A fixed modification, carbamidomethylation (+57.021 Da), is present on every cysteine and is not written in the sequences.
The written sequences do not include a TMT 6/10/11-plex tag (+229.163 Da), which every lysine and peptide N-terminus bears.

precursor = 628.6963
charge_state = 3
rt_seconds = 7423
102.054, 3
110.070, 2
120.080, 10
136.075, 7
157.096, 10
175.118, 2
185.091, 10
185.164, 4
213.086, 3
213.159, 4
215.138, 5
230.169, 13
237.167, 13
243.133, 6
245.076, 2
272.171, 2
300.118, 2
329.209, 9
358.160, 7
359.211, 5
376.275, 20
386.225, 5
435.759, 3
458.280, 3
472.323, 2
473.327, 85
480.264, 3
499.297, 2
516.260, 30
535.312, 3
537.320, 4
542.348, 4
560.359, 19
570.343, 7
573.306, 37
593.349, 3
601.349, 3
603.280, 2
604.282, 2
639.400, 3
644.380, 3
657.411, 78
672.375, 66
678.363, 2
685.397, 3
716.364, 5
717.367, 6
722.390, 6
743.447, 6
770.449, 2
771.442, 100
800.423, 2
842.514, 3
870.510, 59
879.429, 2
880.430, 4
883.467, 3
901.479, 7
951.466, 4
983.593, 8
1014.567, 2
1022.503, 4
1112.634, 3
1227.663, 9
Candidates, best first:
- EVDVVVLEDPSPK (confident, 99%)
Mods: only the fixed ones | Molecular formula: C79[13C]8H144N16[15N]2O27 | Monoisotopic mass: 1883.0657 Da | Error: +0.7 ppm | Matched intensity: 83% | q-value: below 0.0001 | Protein: Amine oxidase (AOC1, A0ABI7XRB1) | Species: Felis catus | Stretches of unproven order: none
Explained peaks: y1 376.275, y2 473.327, y2²⁺ 237.167, y3 560.359, y4 657.411, y4²⁺ 329.209, y6 901.479, y7 1014.567, b1 359.211, b2 458.280, b3 573.306, b4 672.375, b5 771.442, b6 870.510, b7 983.593, b8 1112.634, b9 1227.663, y3-H2O 542.348, y3-NH3²⁺ 272.171, y4-H2O 639.400, y6-H2O 883.467, a4 644.380, a5 743.447, a6 842.514, internal PS-CO 157.096, internal PS 185.091, internal VL-CO 185.164, internal DP 213.086, internal VL 213.159, internal LE-CO 215.138, internal LE 243.133, internal ED 245.076, internal DPS 300.118, internal LED 358.160, imm(E) 102.054, intact tag 230.169

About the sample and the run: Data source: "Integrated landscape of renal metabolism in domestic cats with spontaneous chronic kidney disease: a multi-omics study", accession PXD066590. The specimen is from Felis catus. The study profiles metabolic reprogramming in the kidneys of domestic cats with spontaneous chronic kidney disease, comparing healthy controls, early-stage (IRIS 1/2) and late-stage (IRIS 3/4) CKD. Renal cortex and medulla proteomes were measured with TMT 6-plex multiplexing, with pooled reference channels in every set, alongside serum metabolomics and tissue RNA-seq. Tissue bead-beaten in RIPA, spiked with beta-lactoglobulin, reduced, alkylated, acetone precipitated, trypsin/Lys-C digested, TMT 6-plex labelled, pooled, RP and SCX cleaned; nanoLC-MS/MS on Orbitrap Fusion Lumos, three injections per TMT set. The sample: material: kidney cortex. The peptides result from digestion with trypsin. Instrument used: Orbitrap Fusion Lumos.